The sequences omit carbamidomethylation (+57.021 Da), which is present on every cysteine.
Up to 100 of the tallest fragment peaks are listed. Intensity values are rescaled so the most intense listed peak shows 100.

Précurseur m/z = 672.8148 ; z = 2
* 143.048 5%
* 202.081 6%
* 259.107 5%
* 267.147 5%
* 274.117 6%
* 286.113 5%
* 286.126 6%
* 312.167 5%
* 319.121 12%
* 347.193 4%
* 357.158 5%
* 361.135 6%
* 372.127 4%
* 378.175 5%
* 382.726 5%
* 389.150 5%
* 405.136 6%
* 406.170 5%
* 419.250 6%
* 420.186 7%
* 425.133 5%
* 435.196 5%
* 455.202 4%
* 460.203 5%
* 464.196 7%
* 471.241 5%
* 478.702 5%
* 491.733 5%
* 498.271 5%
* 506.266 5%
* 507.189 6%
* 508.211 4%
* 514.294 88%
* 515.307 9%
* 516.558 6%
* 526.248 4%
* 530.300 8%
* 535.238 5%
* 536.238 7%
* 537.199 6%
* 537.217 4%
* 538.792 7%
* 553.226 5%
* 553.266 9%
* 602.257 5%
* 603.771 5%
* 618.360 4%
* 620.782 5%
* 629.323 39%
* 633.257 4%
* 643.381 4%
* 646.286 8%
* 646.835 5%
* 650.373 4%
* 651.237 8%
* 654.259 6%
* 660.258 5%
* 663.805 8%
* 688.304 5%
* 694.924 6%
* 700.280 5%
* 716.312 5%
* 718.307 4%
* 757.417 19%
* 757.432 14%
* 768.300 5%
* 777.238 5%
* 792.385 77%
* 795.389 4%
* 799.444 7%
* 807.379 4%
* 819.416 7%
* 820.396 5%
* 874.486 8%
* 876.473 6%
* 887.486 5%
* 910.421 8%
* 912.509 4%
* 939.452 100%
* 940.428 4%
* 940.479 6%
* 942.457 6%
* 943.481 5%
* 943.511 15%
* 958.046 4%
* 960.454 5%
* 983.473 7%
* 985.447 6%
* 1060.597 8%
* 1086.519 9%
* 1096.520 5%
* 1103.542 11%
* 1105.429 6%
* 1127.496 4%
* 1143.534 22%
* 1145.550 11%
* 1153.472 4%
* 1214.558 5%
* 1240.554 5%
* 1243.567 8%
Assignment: NSGFFYDPIER - confident
Mods: none; Monoisotopic mass: 1343.6146 Da; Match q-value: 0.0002; Precursor neutral mass: 1343.615 Da
Fragment annotation: b2+ 202.081; a4+ 378.175; b4+ 406.170; y4+ 514.294; y5+ 629.323; prec-H2O++ 663.805; y6+ 792.385; y7+ 939.452; y8+ 1086.519; y9+ 1143.534; b10-NH3+ 1153.472

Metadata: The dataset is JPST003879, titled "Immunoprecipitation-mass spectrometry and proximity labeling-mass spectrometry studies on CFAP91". Sample organism: Mus musculus. The proteins were cleaved with trypsin.